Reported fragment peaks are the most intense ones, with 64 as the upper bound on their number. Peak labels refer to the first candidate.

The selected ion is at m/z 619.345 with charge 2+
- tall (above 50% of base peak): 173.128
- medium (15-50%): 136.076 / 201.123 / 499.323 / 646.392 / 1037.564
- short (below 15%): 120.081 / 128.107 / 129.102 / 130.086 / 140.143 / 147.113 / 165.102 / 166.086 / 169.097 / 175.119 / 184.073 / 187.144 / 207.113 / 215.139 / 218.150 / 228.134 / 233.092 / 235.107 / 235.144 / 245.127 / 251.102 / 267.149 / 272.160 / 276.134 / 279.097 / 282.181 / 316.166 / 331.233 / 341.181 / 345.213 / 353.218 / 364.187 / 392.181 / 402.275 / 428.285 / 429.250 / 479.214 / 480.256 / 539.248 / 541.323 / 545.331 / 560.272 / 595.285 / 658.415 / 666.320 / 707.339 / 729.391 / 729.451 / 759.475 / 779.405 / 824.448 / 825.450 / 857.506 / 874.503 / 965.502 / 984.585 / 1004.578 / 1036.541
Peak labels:
y1 +K	147.11
y2 +A	218.15
y3 +L	331.23
y4 +A	402.28
y5 +P	499.32
y6 +F	646.39
y7 +I	759.48
y8 +D	874.50
y9 +Y	1037.56
b2 +TV	201.12
b3 +Y	364.19
b4 +D	479.21
y1-H2O	129.10
y1-NH3	130.09
a2	173.13
int PA	169.10
int FP	245.13
int YD-CO	251.10
int YD	279.10
int PAL	282.18
int FPA	316.17
int PALA	353.22
int YDI	392.18
int IFPA	429.25
int YDIF	539.25
F immonium	120.08
Y immonium	136.08
Match: TVYDIFPALAK
How sure: 99%
PTMs: none
Formula: C60H92N12O16
Monoisotopic mass: 1236.6754 Da
Bonds covered: 9 of 10
Protein match: Acyl-CoA synthetase (A0A0F7SRA7)
Position in protein: 217-227
Taxon: Phaffia rhodozyma
Precursor neutral mass: 1236.675 Da
Order not fixed by the main ion series: T1-V2

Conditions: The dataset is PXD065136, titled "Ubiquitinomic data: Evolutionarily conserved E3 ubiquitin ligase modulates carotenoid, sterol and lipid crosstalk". Species of origin: Phaffia rhodozyma. The sample was digested using trypsin. MS instrument: Q Exactive HF-X | fragmentation: HCD.